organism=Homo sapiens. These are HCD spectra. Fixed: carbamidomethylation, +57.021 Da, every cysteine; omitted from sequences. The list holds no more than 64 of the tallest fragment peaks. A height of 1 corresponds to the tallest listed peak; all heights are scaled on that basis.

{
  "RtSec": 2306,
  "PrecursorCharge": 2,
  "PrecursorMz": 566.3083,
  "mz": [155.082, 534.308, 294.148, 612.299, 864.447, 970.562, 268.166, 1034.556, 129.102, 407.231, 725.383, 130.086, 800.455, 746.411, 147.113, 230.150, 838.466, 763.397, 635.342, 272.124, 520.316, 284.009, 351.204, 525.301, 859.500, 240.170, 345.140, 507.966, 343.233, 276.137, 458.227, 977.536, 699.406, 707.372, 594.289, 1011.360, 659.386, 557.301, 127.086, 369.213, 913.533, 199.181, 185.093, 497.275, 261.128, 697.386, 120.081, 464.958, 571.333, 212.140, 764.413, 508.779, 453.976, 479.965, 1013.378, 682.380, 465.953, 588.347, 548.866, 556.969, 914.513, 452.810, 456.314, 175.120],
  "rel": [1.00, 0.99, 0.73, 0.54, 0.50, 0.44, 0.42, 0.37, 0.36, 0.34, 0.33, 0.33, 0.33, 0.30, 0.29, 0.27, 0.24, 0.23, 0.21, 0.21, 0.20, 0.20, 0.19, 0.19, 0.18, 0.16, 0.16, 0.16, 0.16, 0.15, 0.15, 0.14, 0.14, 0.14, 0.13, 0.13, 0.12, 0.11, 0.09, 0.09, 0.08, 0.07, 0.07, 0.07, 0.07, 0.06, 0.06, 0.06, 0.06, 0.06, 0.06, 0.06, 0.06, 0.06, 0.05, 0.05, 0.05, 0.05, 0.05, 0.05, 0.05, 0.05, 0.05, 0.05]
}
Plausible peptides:
1. PGLTQDIIM[+15.9949]K [99%]
Formula: C49H86N12O16S
Share of listed intensity explained: 80%
Bond coverage: 9 of 9
Species: Homo sapiens
Measured neutral mass: 1130.602 Da
Order not shown by the fragments: none
Annotation: 127.086 a2, 129.102 y1-H2O, 130.086 y1-NH3, 147.113 y1, 155.082 b2, 230.150 y2-CH4SO, 240.170 a3, 261.128 internal-IM[+15.9949], 268.166 b3, 276.137 y2-H2O, 294.148 y2, 343.233 y3-CH4SO, 345.140 internal-TQD, 351.204 b4-H2O, 369.213 b4, 407.231 y3, 456.314 y4-CH4SO, 458.227 internal-LTQD, 497.275 b5, 508.779 y9-H2O 2+, 520.316 y4, 534.308 prec-CH4SO 2+, 557.301 prec-H2O 2+, 594.289 b6-H2O, 612.299 b6, 635.342 y5, 697.386 a7, 699.406 y6-CH4SO, 707.372 b7-H2O, 725.383 b7, 763.397 y6, 800.455 y7-CH4SO, 838.466 b8, 864.447 y7, 913.533 y8-CH4SO, 970.562 y9-CH4SO, 977.536 y8, 1034.556 y9